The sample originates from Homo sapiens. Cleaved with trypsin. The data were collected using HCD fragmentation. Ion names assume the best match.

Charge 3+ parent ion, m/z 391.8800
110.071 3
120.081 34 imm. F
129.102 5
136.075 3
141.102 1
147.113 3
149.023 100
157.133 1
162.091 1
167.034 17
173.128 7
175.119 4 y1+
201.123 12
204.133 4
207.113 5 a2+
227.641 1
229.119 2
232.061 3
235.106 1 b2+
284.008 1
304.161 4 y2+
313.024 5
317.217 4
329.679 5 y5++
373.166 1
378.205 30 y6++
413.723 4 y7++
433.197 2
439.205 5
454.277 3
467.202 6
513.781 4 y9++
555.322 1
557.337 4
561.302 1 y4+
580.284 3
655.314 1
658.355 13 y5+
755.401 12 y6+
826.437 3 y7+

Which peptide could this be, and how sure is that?
FSLAPPKEER
P(correct): 0.99
Other possibilities: none found

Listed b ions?
b2.